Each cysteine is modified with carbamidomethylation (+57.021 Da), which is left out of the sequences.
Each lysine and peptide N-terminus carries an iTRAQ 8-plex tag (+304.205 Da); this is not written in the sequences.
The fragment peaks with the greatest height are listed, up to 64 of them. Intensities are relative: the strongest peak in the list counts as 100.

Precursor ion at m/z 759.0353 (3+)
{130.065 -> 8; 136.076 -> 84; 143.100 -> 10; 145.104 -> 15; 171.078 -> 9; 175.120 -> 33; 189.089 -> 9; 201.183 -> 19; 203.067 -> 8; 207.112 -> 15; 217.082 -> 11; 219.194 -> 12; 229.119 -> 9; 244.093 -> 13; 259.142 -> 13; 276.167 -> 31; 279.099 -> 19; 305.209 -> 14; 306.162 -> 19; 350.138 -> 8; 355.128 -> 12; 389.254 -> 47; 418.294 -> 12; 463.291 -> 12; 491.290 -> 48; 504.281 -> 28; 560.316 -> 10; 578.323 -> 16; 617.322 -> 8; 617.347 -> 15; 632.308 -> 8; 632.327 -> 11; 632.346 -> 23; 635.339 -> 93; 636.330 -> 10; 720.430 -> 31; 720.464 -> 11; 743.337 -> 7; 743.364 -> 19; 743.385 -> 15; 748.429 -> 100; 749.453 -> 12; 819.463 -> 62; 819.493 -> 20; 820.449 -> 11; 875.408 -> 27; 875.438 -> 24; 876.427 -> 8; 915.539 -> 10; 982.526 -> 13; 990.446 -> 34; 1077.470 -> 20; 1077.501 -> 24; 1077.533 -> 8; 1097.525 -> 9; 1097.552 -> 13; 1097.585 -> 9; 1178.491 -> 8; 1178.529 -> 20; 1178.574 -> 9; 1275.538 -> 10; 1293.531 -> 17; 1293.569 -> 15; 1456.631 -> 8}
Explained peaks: y1 at 175.120, y2 at 276.167, y3 at 389.254, y4 at 504.281, y5 at 632.346, y7 at 875.408, y8 at 990.446, y9 at 1077.470, y10 at 1178.529, y11 at 1293.569, y12 at 1456.631, b1 at 491.290, b2 at 578.323, b3 at 635.339, b4 at 748.429, b5 at 819.463, b6 at 982.526, b7 at 1097.552, y2-NH3 at 259.142, y6-NH3 at 743.364, y11-H2O at 1275.538, b2-H2O at 560.316, b3-H2O at 617.347, a1 at 463.291, a4 at 720.430, int. TS-H2O at 171.078, int. TS at 189.089, int. SD at 203.067, int. DT at 217.082, int. DI at 229.119, int. DQ at 244.093, int. YD at 279.099, immonium Y at 136.076
Proposed peptide: WSGLAYDTSDDQQDITR
Posterior probability: 99%
Modified residues: only the fixed ones
Calculated mass: 2274.0707 Da
Mass error: +5.9 ppm
Species: Arachis hypogaea
Observed mass: 2274.084 Da

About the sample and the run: Sample source (organism): Arachis hypogaea. Conditions of this sample: run type: fraction series; material: shell; extract: high-pH reversed-phase peptide fraction; itraq channels: mixed treatment conditions. Enzyme used for proteolysis: trypsin. Spectrometer: TripleTOF 5600.